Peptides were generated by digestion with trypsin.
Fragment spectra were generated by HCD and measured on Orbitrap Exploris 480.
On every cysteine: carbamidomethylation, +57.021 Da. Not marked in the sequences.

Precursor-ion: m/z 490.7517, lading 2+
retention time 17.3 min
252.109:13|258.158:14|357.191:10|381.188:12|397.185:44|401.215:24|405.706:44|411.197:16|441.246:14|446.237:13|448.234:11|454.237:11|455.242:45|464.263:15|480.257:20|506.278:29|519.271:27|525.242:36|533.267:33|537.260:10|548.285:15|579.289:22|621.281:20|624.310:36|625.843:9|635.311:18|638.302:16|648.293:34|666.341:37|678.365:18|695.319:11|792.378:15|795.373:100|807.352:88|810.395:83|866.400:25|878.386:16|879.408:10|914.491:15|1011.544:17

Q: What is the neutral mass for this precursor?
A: Neutral mass = 2 × (m/z − 1.00728) = 979.489 Da.

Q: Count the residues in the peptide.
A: Number of residues: 9.

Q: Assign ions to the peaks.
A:
ion	m/z
y4	411.20
y5 +N	525.24
y6 +V	624.31
y7 +W	810.40
y7++	405.71
b3 +AVW	357.19
y7-H2O	792.38
y7-NH3++	397.19
internal-WVNH	537.26

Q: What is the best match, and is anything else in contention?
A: AVWVNHTGP
Estimated confidence: high, 99%
Not ruled out: none

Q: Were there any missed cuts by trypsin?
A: No missed cleavages.